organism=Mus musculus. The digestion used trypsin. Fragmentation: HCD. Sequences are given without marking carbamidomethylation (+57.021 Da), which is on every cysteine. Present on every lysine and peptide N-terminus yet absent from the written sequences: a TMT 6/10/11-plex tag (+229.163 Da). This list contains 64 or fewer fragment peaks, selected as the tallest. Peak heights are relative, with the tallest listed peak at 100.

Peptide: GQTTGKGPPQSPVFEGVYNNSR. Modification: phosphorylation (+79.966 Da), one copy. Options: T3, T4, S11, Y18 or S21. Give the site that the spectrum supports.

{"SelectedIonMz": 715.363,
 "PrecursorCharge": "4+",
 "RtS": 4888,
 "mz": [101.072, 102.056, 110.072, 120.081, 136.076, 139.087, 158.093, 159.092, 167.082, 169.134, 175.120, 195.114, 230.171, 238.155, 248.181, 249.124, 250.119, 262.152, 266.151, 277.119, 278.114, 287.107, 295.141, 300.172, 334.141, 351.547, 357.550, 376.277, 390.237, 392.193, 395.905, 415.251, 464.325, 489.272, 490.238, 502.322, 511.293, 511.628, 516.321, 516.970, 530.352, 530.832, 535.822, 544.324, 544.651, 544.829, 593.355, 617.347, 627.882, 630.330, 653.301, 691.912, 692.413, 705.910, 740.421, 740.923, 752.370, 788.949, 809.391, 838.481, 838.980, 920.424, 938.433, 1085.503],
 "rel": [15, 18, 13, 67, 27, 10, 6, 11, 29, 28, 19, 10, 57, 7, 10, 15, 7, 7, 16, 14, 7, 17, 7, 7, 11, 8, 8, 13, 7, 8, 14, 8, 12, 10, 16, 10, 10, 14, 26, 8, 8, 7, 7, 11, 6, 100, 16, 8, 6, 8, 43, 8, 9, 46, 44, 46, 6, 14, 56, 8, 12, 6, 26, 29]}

The peptide is GQTTGKGPPQS(+79.97)PVFEGVYNNSR, with the modification on S11. On the basis of b6++ at 516.321, b7++ at 544.829 and b10++ at 705.910, the site that fits is S11, not T4. Placement on S11 fits y5 at 653.301, y7 at 809.391 and y9 at 1085.503; placement on Y18 does not. A fit to b6++ at 516.321, b7++ at 544.829 and b10++ at 705.910 is obtained with S11 and not with T3.

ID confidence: secure, 99%
Assignments: {"Q immonium": 101.072, "E immonium": 102.056, "F immonium": 120.081, "Y immonium": 136.076, "y1-NH3": 158.093, "y1": 175.120, "int. PP": 195.114, "tag ion": 230.171, "int. FE-CO": 249.124, "int. YN-CO": 250.119, "y2": 262.152, "int. FE": 277.119, "int. YN": 278.114, "int. FEG": 334.141, "b2": 415.251, "y4": 490.238, "b6++": 516.321, "b7-H2O++": 535.822, "b7++": 544.829, "b8++": 593.355, "b4": 617.347, "y5": 653.301, "b10++": 705.910, "b11-H3PO4++": 740.421, "b11-H3PO4++ 13C": 740.923, "y6": 752.370, "b12-H3PO4++": 788.949, "y7": 809.391, "b13-H3PO4++": 838.481, "b13-H3PO4++ 13C": 838.980, "y8-H2O": 920.424, "y8": 938.433, "y9": 1085.503}